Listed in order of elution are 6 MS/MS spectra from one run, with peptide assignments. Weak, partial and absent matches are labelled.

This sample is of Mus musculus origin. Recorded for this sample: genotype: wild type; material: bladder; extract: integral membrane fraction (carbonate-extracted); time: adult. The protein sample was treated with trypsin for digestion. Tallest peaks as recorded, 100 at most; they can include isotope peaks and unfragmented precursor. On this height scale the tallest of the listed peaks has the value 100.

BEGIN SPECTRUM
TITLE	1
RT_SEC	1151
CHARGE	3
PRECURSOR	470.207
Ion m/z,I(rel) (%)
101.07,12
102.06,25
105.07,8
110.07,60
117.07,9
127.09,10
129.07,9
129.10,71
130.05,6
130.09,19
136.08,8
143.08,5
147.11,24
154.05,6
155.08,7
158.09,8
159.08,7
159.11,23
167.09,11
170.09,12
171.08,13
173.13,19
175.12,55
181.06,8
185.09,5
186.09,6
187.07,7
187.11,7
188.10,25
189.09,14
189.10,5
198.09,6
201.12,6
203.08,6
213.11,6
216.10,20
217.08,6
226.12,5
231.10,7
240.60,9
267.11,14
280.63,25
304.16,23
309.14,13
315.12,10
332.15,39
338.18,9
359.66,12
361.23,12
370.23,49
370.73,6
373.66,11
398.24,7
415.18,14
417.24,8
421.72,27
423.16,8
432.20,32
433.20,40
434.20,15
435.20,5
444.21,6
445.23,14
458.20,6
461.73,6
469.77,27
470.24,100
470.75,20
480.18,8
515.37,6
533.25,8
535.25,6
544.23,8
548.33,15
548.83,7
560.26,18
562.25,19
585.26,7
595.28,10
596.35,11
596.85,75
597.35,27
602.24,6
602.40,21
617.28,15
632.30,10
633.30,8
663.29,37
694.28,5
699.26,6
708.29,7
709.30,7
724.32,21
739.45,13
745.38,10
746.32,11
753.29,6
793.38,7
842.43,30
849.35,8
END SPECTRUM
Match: HH[+57.0215]LDGETEEER
Probability correct: 0.40
Alternative assignments: H[+57.0215]HLDGETEEER 0.25; [+57.0215]-HHLDGETEEER 0.10
Assignments for the leading candidate: y1 = 175.12, y2 = 304.16, y3 = 433.20, y4 = 562.25, y5 = 663.29, y7 = 849.35, b2 = 332.15, b3 = 445.23, b4 = 560.26, b4²⁺ = 280.63, b5 = 617.28, b5²⁺ = 309.14, b6 = 746.32, b6²⁺ = 373.66, y1-NH3 = 158.09, y4-H2O = 544.23, b7-H2O²⁺ = 415.18, E immonium = 102.06, H immonium = 110.07

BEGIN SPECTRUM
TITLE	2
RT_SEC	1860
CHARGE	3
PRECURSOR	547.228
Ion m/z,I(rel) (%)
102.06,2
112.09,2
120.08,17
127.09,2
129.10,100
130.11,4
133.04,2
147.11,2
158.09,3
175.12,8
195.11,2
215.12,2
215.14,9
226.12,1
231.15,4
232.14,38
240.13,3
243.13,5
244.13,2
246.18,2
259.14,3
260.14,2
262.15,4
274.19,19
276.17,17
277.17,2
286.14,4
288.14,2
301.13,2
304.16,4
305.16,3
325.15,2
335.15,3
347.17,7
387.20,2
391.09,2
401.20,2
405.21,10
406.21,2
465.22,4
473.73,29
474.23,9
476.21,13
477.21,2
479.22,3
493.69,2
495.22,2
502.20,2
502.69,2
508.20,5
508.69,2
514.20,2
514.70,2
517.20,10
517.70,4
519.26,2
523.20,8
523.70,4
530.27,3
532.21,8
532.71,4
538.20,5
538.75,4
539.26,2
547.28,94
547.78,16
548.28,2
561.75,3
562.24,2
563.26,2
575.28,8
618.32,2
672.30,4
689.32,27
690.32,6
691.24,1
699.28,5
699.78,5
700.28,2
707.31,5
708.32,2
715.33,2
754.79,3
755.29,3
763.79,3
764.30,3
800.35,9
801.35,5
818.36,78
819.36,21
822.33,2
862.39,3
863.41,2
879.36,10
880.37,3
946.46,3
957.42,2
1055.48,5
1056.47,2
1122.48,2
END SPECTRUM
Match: IEC[+57.0215]DDKGDGSC[+71.0371]DVR
Probability correct: 0.40
Assignments: y1 = 175.12, y2 = 274.19, y3²⁺ = 195.11, y4 = 563.26, y6 = 707.31, y7 = 822.33, y8 = 879.36, y10 = 1122.48, y10²⁺ = 561.75, y12²⁺ = 699.28, y13²⁺ = 763.79, b2 = 243.13, y1-NH3 = 158.09, y9-H2O²⁺ = 495.22, y13-H2O²⁺ = 754.79, a2 = 215.14, E immonium = 102.06, R-NH3 immonium = 112.09, C(cam) immonium = 133.04, y10²⁺ iso1 = 562.24, y12²⁺ iso1 = 699.78, y12²⁺ iso2 = 700.28, y13-H2O²⁺ iso1 = 755.29, y13²⁺ iso1 = 764.30, y8 iso1 = 880.37

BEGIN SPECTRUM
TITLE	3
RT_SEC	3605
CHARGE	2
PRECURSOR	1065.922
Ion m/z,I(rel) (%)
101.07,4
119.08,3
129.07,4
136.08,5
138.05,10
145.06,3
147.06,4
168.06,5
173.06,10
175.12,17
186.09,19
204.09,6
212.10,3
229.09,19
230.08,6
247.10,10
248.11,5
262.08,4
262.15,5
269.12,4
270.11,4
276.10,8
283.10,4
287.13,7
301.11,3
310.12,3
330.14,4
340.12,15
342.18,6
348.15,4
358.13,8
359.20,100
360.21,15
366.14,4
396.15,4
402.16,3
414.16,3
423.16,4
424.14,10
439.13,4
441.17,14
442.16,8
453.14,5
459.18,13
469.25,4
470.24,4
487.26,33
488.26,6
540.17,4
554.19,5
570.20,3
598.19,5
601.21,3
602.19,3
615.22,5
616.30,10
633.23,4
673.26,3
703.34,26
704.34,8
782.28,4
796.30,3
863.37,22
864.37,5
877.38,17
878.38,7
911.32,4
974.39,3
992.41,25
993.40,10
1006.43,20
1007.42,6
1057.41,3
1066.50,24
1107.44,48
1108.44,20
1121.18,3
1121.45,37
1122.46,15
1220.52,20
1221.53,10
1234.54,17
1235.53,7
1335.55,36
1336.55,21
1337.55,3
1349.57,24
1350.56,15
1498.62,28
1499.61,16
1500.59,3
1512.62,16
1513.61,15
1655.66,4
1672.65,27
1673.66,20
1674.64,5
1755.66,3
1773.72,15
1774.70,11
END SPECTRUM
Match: GDGQTC[+71.0371]YDIDEC[+57.0215]SEQPSR
Probability correct: 0.90
Assignments: y1 = 175.12, y2 = 262.15, y3 = 359.20, y4 = 487.26, y5 = 616.30, y6 = 703.34, y7 = 863.37, y8 = 992.41, y9 = 1107.44, y10 = 1220.52, y11 = 1335.55, y12 = 1498.62, y13 = 1672.65, b2 = 173.06, b3 = 230.08, b4 = 358.13, b5 = 459.18, b6 = 633.23, b7 = 796.30, b8 = 911.32, y3-NH3 = 342.18, y4-H2O = 469.25, y4-NH3 = 470.24, y8-H2O = 974.39, b4-H2O = 340.12, b5-H2O = 441.17, b5-NH3 = 442.16, b6-H2O = 615.22, a2 = 145.06, a4 = 330.14, prec-NH3²⁺ = 1057.41, int. GQ = 186.09, int. TC[+71.0371]-CO = 248.11, int. GQT-H2O = 269.12, int. TC[+71.0371] = 276.10, int. GQT = 287.13, int. DGQ = 301.11, int. DGQT = 402.16, int. C[+71.0371]YD = 453.14, int. TC[+71.0371]YD = 554.19, Q immonium = 101.07, Y immonium = 136.08, y3 iso1 = 360.21, y4 iso1 = 488.26, y6 iso1 = 704.34, y7 iso1 = 864.37, y8 iso1 = 993.40, y9 iso1 = 1108.44, y10 iso1 = 1221.53, y11 iso1 = 1336.55, y11 iso2 = 1337.55, y12 iso1 = 1499.61, y13 iso1 = 1673.66

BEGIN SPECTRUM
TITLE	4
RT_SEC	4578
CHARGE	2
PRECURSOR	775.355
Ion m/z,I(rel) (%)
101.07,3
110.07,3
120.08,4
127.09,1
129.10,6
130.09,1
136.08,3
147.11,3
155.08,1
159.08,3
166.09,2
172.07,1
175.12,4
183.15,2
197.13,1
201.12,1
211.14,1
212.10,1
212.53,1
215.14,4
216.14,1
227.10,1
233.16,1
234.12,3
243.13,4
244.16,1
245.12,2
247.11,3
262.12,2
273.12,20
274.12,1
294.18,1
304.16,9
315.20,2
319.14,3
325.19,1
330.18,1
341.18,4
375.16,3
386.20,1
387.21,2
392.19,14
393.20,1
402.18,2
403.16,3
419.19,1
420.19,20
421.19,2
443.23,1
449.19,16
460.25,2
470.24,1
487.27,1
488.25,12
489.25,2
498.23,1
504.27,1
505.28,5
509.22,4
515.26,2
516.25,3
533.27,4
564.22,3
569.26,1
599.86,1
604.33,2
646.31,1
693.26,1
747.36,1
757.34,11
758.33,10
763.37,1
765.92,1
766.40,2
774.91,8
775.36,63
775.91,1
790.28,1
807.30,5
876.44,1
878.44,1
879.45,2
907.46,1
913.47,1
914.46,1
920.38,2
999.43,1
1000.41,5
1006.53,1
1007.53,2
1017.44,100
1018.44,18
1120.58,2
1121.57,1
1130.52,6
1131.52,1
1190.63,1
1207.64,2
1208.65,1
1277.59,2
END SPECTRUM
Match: no reliable match

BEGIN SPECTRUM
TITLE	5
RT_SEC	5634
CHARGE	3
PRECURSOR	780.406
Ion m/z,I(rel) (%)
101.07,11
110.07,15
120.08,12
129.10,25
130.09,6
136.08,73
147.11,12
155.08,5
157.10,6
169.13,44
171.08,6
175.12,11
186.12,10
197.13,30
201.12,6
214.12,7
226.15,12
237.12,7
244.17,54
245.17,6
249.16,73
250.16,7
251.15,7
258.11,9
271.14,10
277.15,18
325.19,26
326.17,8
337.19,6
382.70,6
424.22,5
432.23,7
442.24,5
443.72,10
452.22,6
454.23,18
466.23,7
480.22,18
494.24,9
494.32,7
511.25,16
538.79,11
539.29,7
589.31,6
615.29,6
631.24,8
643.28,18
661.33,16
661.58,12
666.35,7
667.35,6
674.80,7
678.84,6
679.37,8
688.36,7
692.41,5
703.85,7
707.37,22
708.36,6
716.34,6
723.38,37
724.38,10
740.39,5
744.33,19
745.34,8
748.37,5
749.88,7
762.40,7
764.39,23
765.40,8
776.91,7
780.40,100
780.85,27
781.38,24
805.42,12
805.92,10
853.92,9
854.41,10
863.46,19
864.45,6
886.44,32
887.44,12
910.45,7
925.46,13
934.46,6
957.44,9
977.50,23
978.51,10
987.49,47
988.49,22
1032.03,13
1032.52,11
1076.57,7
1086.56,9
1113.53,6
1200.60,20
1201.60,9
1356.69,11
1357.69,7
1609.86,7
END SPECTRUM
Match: YIPVQQ[+0.9840]GPVGVNVTYGGDHIPK
Probability correct: 0.50
Alternative assignments: YIPVQ[+0.9840]QGPVGVNVTYGGDHIPK 0.45
Assignments for the leading candidate: y1 = 147.11, y2 = 244.17, y6 = 666.35, y7 = 723.38, y8 = 886.44, y8²⁺ = 443.72, y9 = 987.49, y9²⁺ = 494.24, y10 = 1086.56, y11 = 1200.60, y13 = 1356.69, y13²⁺ = 678.84, y15²⁺ = 776.91, y16²⁺ = 805.42, y20²⁺ = 1032.03, y20³⁺ = 688.36, b2 = 277.15, y1-H2O = 129.10, y1-NH3 = 130.09, y2-H2O = 226.15, y18-NH3²⁺ = 925.46, a2 = 249.16, prec³⁺ = 780.40, int. GP = 155.08, int. VG = 157.10, int. PV-CO = 169.13, int. VN-CO = 186.12, int. PV = 197.13, int. VT = 201.12, int. VN = 214.12, int. HI = 251.15, int. QQ[+0.9840] = 258.11, int. GVN = 271.14, int. PVQ = 325.19, int. PVQQ[+0.9840] = 454.23, int. PVQQ[+0.9840]G = 511.25, Q immonium = 101.07, H immonium = 110.07, Y immonium = 136.08, y2 iso1 = 245.17, a2 iso1 = 250.16, y6 iso1 = 667.35, y7 iso1 = 724.38, y16²⁺ iso1 = 805.92, y8 iso1 = 887.44, y9 iso1 = 988.49, y20²⁺ iso1 = 1032.52, y11 iso1 = 1201.60, y13 iso1 = 1357.69

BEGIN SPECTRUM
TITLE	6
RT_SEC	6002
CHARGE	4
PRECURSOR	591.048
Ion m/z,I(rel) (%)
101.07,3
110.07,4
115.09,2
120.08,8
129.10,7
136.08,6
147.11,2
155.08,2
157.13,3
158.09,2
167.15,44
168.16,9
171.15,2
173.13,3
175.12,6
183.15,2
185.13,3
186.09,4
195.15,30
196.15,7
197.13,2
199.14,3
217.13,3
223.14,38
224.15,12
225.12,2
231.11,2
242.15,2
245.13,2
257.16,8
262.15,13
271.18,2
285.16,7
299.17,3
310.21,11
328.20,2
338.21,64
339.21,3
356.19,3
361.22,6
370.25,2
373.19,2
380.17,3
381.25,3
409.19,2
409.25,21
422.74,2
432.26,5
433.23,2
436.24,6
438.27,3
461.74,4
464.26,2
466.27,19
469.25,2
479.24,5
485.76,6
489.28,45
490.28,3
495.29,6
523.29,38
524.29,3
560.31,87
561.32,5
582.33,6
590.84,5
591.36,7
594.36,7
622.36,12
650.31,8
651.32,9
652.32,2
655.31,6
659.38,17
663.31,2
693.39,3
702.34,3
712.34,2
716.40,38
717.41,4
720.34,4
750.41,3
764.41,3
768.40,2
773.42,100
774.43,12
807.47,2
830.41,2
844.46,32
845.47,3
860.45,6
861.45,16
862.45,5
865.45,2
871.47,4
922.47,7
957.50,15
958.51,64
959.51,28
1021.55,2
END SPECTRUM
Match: GQH[+57.0215]VPGSPFQFTVGPLGEGGAHK
Probability correct: 0.40
Assignments: y1 = 147.11, y5 = 469.25, y7 = 655.31, y8 = 768.40, y9 = 865.45, y9²⁺ = 433.23, y10 = 922.47, y10²⁺ = 461.74, y11 = 1021.55, b2 = 186.09, b3 = 380.17, b4 = 479.24, b7 = 720.34, y1-H2O = 129.10, b4-H2O²⁺ = 231.11, b7-H2O = 702.34, a2 = 158.09, Q immonium = 101.07, H immonium = 110.07, F immonium = 120.08